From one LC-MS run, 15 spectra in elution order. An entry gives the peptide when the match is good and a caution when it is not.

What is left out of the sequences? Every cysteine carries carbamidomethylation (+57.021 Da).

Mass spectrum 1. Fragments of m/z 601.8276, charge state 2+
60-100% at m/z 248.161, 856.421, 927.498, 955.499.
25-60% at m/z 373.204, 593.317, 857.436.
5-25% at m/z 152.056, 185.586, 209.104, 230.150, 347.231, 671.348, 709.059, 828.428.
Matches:
1) RIGESGAGQVTK (0.90)
Mods: none; Calculated mass: 1201.6415 Da; Precursor mass error: -0.7 ppm; Bond coverage: 3 of 11
Assigned peaks:
230.150	y2-H2O
248.161	y2
347.231	y3
593.317	precursor-NH3²⁺
671.348	b7
927.498	a10
955.499	b10

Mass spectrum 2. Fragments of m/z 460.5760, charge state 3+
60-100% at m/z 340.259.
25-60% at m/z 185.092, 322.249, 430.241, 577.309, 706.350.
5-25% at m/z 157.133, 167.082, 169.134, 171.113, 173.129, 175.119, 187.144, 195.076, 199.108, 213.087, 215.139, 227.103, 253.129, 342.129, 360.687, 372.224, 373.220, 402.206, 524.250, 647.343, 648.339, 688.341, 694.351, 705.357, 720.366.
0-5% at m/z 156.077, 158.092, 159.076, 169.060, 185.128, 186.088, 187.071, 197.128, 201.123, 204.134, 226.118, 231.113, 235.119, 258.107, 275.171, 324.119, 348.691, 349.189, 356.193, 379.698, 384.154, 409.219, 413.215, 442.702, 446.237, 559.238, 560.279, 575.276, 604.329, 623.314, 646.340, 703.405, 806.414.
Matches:
1) VASPPPGSSDIPAGK (0.90)
Mods: none; Calculated mass: 1378.7092 Da; Precursor mass error: -2.2 ppm; Bond coverage: 4 of 14
Assigned peaks:
171.113	b2
204.134	y2
275.171	y3
372.224	y4
Likely interfering peptide: DPEFGPTR (2+), giving y1 175.119, b2 213.087, b3 342.129, y3 373.220, y4 430.241, y5 577.309, y6 706.350

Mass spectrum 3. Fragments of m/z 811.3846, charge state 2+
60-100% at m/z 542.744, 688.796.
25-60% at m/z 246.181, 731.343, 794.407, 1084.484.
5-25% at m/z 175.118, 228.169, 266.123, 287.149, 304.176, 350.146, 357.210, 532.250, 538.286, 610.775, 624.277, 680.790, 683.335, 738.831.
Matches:
1) FRPNTDTHDYEVK (0.90)
Mods: none; Calculated mass: 1620.7532 Da; Precursor mass error: +0.9 ppm; Bond coverage: 5 of 12
Assigned peaks:
228.169	y2-H2O
246.181	y2
287.149	b2-NH3
304.176	b2
357.210	y3-H2O
538.286	y4
542.744	b9²⁺
624.277	b10²⁺
688.796	b11²⁺
731.343	b6
1084.484	b9

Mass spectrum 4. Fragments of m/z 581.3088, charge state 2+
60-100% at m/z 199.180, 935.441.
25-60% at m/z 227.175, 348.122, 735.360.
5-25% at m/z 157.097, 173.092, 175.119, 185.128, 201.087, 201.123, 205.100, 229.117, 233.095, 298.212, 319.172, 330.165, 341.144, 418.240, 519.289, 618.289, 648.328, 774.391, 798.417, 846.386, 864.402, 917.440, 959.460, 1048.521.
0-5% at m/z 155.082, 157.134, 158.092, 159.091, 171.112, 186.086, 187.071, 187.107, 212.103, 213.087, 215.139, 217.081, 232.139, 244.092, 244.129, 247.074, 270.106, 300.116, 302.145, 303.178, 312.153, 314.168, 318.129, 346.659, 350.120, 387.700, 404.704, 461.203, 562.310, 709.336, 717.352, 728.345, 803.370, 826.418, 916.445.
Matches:
1) LLAESETVSGR (0.99)
Mods: none; Calculated mass: 1160.6037 Da; Precursor mass error: -0.6 ppm; Bond coverage: 10 of 10
Assigned peaks:
157.134	internal-LA-CO
158.092	y1-NH3
173.092	internal-AE-CO
175.119	y1
185.128	internal-LA
187.107	internal-VS
199.180	a2
201.087	internal-AE
201.123	internal-TV
217.081	internal-ES
227.175	b2
232.139	y2
244.129	internal-VSG
298.212	b3
300.116	internal-SET-H2O
302.145	y3-NH3
312.153	internal-ETV-H2O
314.168	internal-LAE
318.129	internal-SET
319.172	y3
330.165	internal-ETV
418.240	y4
519.289	y5
648.328	y6
717.352	y7-H2O
735.360	y7
846.386	y8-H2O
864.402	y8
917.440	y9-H2O
935.441	y9
1048.521	y10

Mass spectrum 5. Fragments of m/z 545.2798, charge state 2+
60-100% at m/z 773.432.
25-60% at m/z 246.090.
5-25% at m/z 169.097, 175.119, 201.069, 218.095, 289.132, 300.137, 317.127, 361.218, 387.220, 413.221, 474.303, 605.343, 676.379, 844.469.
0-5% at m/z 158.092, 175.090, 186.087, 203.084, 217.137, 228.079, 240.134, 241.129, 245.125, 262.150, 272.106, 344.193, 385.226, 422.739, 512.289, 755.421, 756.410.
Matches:
1) GGMAPAMIVSR (0.99)
Mods: none; Calculated mass: 1088.5471 Da; Precursor mass error: -1.9 ppm; Bond coverage: 8 of 10
Assigned peaks:
158.092	y1-NH3
169.097	internal-AP
175.090	internal-MA-CO
175.119	y1
203.084	internal-MA
218.095	a3
228.079	b3-H2O
240.134	internal-APA
245.125	y2-NH3
246.090	b3
262.150	y2
289.132	a4
300.137	internal-MAP
317.127	b4
344.193	y3-NH3
361.218	y3
387.220	y7²⁺
413.221	internal-PAMI
422.739	y8²⁺
474.303	y4
512.289	internal-PAMIV
605.343	y5
676.379	y6
755.421	y7-H2O
756.410	y7-NH3
773.432	y7
844.469	y8

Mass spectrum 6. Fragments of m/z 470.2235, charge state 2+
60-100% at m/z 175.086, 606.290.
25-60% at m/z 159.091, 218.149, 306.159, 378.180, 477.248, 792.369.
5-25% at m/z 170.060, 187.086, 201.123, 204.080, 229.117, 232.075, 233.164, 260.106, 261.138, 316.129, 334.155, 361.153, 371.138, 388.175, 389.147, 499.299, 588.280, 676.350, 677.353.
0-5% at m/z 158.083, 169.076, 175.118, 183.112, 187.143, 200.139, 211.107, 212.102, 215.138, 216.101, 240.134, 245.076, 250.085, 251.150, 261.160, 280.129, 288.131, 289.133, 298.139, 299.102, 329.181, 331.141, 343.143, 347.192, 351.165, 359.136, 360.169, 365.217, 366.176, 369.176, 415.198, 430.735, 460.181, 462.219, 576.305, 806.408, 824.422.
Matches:
1) FWEVCAK (0.99)
Mods: only the fixed ones; Calculated mass: 938.4320 Da; Precursor mass error: +0.4 ppm; Bond coverage: 5 of 6
Assigned peaks:
159.091	immonium W
200.139	y2-H2O
201.123	y2-NH3
204.080	internal-CA-CO
211.107	internal-EV-H2O
218.149	y2
229.117	internal-EV
232.075	internal-CA
260.106	internal-VC
306.159	a2
316.129	internal-WE
331.141	internal-VCA
334.155	b2
360.169	y3-H2O
361.153	y3-NH3
371.138	internal-EVC-H2O
378.180	y3
388.175	y6-NH3²⁺
389.147	internal-EVC
415.198	internal-WEV
477.248	y4
588.280	y5-H2O
606.290	y5
792.369	y6

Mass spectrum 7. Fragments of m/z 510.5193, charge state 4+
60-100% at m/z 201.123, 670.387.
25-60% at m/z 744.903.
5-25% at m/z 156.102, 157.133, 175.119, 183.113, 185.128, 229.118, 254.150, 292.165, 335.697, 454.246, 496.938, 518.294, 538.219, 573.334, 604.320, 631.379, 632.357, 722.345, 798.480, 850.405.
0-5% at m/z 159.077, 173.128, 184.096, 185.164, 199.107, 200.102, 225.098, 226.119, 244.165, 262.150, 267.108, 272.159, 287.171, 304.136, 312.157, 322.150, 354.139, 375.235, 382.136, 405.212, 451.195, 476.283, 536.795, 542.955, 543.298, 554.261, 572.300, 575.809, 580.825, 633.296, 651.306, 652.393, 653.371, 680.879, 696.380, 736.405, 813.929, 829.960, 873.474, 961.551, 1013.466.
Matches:
1) DLPSHESLAQYKPPTISR (0.99)
Mods: none; Calculated mass: 2038.0484 Da; Precursor mass error: -0.1 ppm; Bond coverage: 12 of 17
Assigned peaks:
175.119	y1
199.107	internal-PT
200.102	internal-AQ
201.123	a2
225.098	internal-SH
229.118	b2
262.150	y2
267.108	internal-HE
287.171	y5²⁺
292.165	internal-YK
322.150	internal-PSH
335.697	y6²⁺
354.139	internal-SHE
375.235	y3
451.195	internal-PSHE
476.283	y4
536.795	y9-NH3²⁺
542.955	y14³⁺
573.334	y5
580.825	y10²⁺
604.320	y16³⁺
651.306	internal-PSHESL
653.371	y6-NH3
670.387	y6
680.879	y12²⁺
736.405	y13-H2O²⁺
798.480	y7
813.929	y14²⁺
961.551	y8
Likely interfering peptide: IASTGNENILLTER (3+), giving b2 185.128, b3 272.159, y3 405.212, y4 518.294, y5 631.379

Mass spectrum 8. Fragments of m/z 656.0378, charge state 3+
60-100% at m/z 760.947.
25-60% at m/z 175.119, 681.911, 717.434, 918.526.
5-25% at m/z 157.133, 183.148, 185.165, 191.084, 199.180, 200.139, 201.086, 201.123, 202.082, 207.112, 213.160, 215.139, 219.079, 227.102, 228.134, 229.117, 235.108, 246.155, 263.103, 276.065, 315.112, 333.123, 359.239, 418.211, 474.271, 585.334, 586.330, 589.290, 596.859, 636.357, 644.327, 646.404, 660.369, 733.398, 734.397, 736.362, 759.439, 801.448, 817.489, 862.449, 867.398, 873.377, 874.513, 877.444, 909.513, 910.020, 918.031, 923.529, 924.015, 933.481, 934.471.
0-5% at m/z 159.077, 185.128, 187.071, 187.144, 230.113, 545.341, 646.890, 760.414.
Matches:
1) MSNLSAAVIRPQIPELAR (0.70)
2) MSNLSAAVIRPQLPELAR (0.20)
Leucine and isoleucine cannot be told apart here.
Assigned peaks, taking the likeliest candidate:
157.133	internal-LA-CO
159.077	internal-SA
175.119	y1
185.128	internal-LA
185.165	internal-VI-CO
191.084	a2
200.139	internal-NL-CO
201.123	internal-LS
202.082	internal-SN
213.160	internal-VI
219.079	b2
227.102	internal-PE
228.134	internal-NL
230.113	internal-SAA
246.155	y2
315.112	b3-H2O
333.123	b3
359.239	y3
585.334	y5
596.859	y10²⁺
681.911	y12²⁺
717.434	y13²⁺
760.947	y14²⁺
817.489	y15²⁺
874.513	y16²⁺
909.513	y17-NH3²⁺
910.020	y17-NH3²⁺ M+1
918.031	y17²⁺
918.526	y17²⁺ M+1
923.529	y8
Likely interfering peptide: AATFHTDEPMMFDAIDR (3+), giving y5 589.290, y6 736.362, y7 867.398, b8 873.377

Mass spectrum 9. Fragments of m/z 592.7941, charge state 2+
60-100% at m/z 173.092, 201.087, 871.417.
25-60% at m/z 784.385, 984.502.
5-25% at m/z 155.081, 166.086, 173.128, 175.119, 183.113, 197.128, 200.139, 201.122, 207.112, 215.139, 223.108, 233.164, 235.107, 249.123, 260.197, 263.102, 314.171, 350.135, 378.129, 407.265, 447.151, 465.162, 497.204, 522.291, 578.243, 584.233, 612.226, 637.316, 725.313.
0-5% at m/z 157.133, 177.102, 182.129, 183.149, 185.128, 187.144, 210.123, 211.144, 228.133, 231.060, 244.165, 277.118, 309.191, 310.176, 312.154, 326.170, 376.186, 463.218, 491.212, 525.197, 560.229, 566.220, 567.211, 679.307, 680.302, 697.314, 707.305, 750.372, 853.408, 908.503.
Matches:
1) AEISFDDFLK (0.99)
Mods: none; Calculated mass: 1183.5761 Da; Precursor mass error: -2.1 ppm; Bond coverage: 7 of 9
Assigned peaks:
173.092	a2
173.128	internal-IS-CO
183.113	internal-IS-H2O
201.087	b2
201.122	internal-IS
207.112	internal-SF-CO
231.060	internal-DD
235.107	internal-SF
260.197	y2
263.102	internal-FD
314.171	b3
350.135	internal-SFD
376.186	internal-DFL
378.129	internal-FDD
407.265	y3
463.218	internal-ISFD
465.162	internal-SFDD
491.212	internal-DDFL
522.291	y4
525.197	internal-FDDF
637.316	y5
784.385	y6
853.408	y7-H2O
871.417	y7
984.502	y8

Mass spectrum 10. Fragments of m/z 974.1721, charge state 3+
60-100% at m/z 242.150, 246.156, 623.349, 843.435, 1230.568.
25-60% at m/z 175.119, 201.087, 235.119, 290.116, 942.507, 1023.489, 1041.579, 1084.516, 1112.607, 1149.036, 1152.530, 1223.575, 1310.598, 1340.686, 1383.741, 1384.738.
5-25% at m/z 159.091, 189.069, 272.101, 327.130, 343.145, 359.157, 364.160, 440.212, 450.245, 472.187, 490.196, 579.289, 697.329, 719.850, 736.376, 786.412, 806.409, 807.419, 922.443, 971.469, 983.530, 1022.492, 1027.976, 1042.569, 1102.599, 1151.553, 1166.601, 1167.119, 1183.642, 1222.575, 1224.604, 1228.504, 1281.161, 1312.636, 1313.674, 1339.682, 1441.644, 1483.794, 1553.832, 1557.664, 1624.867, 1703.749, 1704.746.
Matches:
1) MGTAEVESALVAHAAVAEAAVVGYPHEIK (0.90)
Mods: none; Calculated mass: 2919.4800 Da; Precursor mass error: +4.9 ppm; Bond coverage: 13 of 28
Assigned peaks:
189.069	b2
242.150	internal-AAV
290.116	b3
343.145	b4-H2O
359.157	internal-GTAE
364.160	internal-PHE
472.187	b5-H2O
490.196	b5
623.349	y5
719.850	b15²⁺
786.412	y6
843.435	y7
942.507	y8
1041.579	y9
1112.607	y10
1183.642	y11
1553.832	y15
1624.867	y16

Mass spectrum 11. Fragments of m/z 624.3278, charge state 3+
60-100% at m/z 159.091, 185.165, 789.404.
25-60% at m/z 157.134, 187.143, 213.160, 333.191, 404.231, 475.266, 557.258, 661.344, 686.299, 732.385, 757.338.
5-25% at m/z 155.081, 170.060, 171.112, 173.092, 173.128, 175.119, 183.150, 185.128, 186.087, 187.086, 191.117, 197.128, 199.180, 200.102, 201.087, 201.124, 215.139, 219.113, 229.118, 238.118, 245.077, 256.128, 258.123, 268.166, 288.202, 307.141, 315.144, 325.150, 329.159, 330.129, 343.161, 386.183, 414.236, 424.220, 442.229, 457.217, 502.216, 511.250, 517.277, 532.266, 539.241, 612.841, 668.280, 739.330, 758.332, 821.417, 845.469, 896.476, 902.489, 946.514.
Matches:
1) IVPGTSVDEALGAWAAWK (0.90)
Mods: none; Calculated mass: 1869.9625 Da; Precursor mass error: -0.5 ppm; Bond coverage: 8 of 17
Assigned peaks:
155.081	internal-PG
157.134	internal-AL-CO
159.091	immonium W
171.112	internal-LG
173.092	internal-EA-CO
185.128	internal-AL
185.165	a2
197.128	internal-VP
201.087	internal-EA
213.160	b2
238.118	internal-PGT-H2O
245.077	internal-DE
256.128	internal-PGT
258.123	internal-AW
315.144	internal-GAW
329.159	internal-AWA
333.191	y2
343.161	internal-PGTS
386.183	internal-GAWA
404.231	y3
442.229	internal-PGTSV
475.266	y4
557.258	internal-PGTSVD
661.344	y5
732.385	y6
789.404	y7
902.489	y8

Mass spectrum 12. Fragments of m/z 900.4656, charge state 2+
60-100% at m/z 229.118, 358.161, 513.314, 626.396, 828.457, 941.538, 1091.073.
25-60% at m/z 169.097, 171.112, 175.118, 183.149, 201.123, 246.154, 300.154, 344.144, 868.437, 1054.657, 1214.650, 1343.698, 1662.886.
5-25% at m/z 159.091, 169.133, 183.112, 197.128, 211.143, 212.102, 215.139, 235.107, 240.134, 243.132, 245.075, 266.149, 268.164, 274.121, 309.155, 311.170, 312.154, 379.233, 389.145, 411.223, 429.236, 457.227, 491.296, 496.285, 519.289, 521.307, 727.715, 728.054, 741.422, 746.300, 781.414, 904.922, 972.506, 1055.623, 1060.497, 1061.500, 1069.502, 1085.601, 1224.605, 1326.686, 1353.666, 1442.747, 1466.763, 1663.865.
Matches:
1) LDEVECIISDLPGIAR (0.99)
Mods: only the fixed ones; Calculated mass: 1798.9135 Da; Precursor mass error: +1.7 ppm; Bond coverage: 12 of 15
Assigned peaks:
171.112	internal-GI
175.118	y1
183.149	internal-LP-CO
201.123	a2
211.143	internal-LP
229.118	b2
245.075	internal-DE
246.154	y2
268.164	internal-LPG
274.121	internal-CI
344.144	internal-DEV
358.161	b3
389.145	internal-VEC
429.236	a4
457.227	b4
496.285	y5-NH3
513.314	y5
626.396	y6
741.422	y7
746.300	b6
828.457	y8
941.538	y9
1214.650	y11
1343.698	y12
1442.747	y13

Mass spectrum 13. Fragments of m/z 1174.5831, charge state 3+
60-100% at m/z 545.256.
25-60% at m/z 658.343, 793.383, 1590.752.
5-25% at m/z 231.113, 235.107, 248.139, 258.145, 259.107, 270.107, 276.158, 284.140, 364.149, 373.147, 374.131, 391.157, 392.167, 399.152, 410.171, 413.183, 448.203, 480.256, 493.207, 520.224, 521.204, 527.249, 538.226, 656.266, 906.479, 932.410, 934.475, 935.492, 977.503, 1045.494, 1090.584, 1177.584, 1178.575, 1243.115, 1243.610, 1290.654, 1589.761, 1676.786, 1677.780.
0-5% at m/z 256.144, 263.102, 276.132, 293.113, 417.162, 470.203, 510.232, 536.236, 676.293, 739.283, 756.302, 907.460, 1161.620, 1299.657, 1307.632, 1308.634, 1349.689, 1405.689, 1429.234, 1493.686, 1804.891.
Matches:
1) TAYEAMSAVLGGTQSLHTNALDEAIALPTDFSAR (0.90)
Mods: none; Calculated mass: 3520.7144 Da; Precursor mass error: +3.7 ppm; Bond coverage: 12 of 33
Assigned peaks:
258.145	internal-SAV
364.149	internal-AYE
480.256	y4
536.236	b5
793.383	y7
977.503	y9
1090.584	y10
1161.620	y11
1177.584	y22-NH3²⁺
1243.115	y24²⁺
1243.610	y24²⁺ M+1
1290.654	y12
1299.657	y25²⁺
1308.634	b26²⁺
1405.689	y13
1804.891	y17
Likely interfering peptide: QFDFMSPWEGADYILPGDEK (2+), giving b2 276.132, b3 391.157, y4 448.203, b4 538.226, y5 545.256, y6 658.343, b6 756.302

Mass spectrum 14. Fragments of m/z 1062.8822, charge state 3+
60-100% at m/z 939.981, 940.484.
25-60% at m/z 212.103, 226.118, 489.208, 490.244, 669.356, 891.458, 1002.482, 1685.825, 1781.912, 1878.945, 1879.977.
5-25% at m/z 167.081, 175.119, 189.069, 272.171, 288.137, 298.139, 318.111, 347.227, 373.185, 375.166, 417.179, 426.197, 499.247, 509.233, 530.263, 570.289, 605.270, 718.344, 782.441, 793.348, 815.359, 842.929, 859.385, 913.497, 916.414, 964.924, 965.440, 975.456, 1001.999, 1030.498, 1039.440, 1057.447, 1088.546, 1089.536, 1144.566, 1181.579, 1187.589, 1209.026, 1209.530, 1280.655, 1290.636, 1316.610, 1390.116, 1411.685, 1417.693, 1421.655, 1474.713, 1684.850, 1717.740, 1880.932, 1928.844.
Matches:
1) AGEGAIAVLPAEGATPPPIGTEVIQELDWER (0.99)
Mods: none; Calculated mass: 3185.6245 Da; Precursor mass error: +0.1 ppm; Bond coverage: 16 of 30
Assigned peaks:
175.119	y1
298.139	internal-PAE
426.197	internal-PAEGA
490.244	y3
499.247	b6
570.289	b7
605.270	y4
669.356	b8
718.344	y5
782.441	b9
842.929	y14²⁺
891.458	y15²⁺
939.981	y16²⁺
940.484	y16²⁺ M+1
975.456	y7
1088.546	y8
1187.589	y9
1417.693	y11
1474.713	y12
1684.850	y14
1781.912	y15
1878.945	y16

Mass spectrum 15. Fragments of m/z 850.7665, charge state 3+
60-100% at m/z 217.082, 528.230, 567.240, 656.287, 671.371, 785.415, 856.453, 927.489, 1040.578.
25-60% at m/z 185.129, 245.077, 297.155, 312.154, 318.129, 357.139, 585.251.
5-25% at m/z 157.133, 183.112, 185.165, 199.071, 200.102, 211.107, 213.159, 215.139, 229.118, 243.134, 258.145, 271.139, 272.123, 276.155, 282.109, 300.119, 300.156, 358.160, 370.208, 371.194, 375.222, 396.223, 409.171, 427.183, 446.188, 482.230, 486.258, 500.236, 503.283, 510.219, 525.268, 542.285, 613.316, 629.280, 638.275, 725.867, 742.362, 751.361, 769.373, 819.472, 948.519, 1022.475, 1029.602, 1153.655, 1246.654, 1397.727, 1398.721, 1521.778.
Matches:
1) (-17.03)-QVTDTGAIEAALDEIIAANPAQVEK (0.99)
Mods: cyclisation to pyroglutamate on the N-terminus; Calculated mass: 2549.2861 Da; Precursor mass error: -3.3 ppm; Bond coverage: 17 of 24
Assigned peaks:
157.133	internal-AI-CO
183.112	a2
185.129	internal-AI
199.071	internal-TD-H2O
200.102	internal-AQ
211.107	b2
215.139	internal-IE-CO
217.082	internal-TD
229.118	internal-LD
243.134	internal-IE
245.077	internal-DE
258.145	y2-H2O
272.123	internal-EAA
276.155	y2
297.155	internal-PAQ
300.119	internal-TDT-H2O
300.156	internal-ALD
312.154	b3
318.129	internal-TDT
358.160	internal-LDE
370.208	internal-IAAN
371.194	internal-GAIE
375.222	y3
396.223	internal-PAQV
409.171	b4-H2O
427.183	b4
486.258	y4-NH3
500.236	a5
503.283	y4
510.219	b5-H2O
525.268	internal-PAQVE
528.230	b5
567.240	b6-H2O
585.251	b6
638.275	b7-H2O
656.287	b7
671.371	y6
751.361	b8-H2O
769.373	b8
785.415	y7
856.453	y8
927.489	y9
1022.475	b11-H2O
1040.578	y10
1153.655	y11
1397.727	y13
1398.721	y13 M+1

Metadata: Species in the dataset: Alteromonas macleodii and Ruegeria pomeroyi DSS-3. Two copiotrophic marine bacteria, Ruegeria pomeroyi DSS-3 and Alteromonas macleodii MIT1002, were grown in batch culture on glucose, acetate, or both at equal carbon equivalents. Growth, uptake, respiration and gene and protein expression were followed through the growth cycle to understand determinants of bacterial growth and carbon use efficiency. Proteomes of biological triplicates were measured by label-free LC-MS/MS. Sample details: strain: DSS-3; material: cells; medium: acetate. Digest: trypsin. Acquisition instrument: Orbitrap Fusion.